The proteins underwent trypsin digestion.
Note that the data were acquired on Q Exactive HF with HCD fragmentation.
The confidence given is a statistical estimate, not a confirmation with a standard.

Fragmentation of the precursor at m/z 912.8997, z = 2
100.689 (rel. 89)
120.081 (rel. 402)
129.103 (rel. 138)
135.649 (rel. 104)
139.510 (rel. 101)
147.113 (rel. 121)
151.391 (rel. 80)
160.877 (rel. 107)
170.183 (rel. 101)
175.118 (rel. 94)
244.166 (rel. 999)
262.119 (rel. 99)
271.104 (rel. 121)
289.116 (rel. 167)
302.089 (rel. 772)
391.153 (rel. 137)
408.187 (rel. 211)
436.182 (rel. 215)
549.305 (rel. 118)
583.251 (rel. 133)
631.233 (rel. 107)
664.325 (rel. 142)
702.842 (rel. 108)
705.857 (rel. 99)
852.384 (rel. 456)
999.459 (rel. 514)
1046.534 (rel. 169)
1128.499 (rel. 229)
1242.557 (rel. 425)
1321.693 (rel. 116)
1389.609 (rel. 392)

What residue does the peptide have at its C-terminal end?
Lysine (K)

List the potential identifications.
SSNFFNEFGMDSAFPK
ID confidence: confident, 99%

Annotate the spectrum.
244.166 [y2], 999.459 [y9], 852.384 [y8], 1242.557 [y11], 120.081 [imm. F], 1389.609 [y12], 1128.499 [y10], 436.182 [b4], 408.187 [a4], 289.116 [b3], 664.325 [y6], 129.103 [y1-18], 583.251 [b5], 147.113 [y1], 271.104 [b3-18], 549.305 [y5], 262.119 [int. NF]

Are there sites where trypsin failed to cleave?
The peptide contains none.